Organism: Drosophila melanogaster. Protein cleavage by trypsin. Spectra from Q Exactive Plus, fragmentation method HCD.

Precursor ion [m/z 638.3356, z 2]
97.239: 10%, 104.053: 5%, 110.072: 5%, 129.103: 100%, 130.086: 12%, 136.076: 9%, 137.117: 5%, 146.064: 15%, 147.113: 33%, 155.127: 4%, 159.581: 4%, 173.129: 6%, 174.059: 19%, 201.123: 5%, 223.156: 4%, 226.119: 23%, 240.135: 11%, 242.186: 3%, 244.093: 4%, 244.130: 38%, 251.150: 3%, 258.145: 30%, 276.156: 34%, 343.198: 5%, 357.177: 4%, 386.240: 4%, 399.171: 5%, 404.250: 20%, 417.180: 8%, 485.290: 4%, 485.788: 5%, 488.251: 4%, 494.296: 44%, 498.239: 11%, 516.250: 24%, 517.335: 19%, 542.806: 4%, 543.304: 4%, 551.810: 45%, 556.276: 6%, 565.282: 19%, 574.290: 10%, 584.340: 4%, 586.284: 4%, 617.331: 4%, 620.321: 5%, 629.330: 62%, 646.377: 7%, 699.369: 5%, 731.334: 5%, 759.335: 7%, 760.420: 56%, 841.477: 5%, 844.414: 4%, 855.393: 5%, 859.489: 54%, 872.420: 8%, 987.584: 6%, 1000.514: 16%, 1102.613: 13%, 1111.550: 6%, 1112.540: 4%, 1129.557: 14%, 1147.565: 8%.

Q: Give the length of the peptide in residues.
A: It has 10 residues.

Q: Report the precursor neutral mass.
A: 1274.657 Da. Working: subtract the proton mass 1.00728 from the m/z, then multiply by 2.

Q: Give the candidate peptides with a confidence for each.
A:
#1 [+42.0106]-MDKVNELKEK [very strong, 99%]

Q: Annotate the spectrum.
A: 104.053 (M immonium) | 129.103 (y1-18) | 130.086 (y1-17) | 146.064 (a1) | 147.113 (y1) | 174.059 (b1) | 242.186 (internal LK) | 244.093 (internal NE) | 244.130 (internal DK) | 258.145 (y2-18) | 276.156 (y2) | 343.198 (internal DKV) | 357.177 (internal NEL) | 386.240 (y3-18) | 399.171 (b3-18) | 404.250 (y3) | 417.180 (b3) | 485.290 (y8-18^2+) | 485.788 (y8-17^2+) | 488.251 (a4) | 494.296 (y8^2+) | 498.239 (b4-18) | 516.250 (b4) | 517.335 (y4) | 542.806 (y9-18^2+) | 543.304 (y9-18^2+ M+1) | 551.810 (y9^2+) | 556.276 (b9-18^2+) | 565.282 (b9^2+) | 629.330 (precursor-18^2+) | 646.377 (y5) | 759.335 (b6) | 760.420 (y6) | 841.477 (y7-18) | 855.393 (b7-17) | 859.489 (y7) | 872.420 (b7) | 987.584 (y8) | 1000.514 (b8) | 1102.613 (y9) | 1111.550 (b9-18) | 1112.540 (b9-17) | 1129.557 (b9)

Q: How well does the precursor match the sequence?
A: theoretical_mz=638.3343; error=+2.0 ppm.

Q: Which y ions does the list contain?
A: y1, y2, y3, y4, y5, y6, y7, y8 and y9.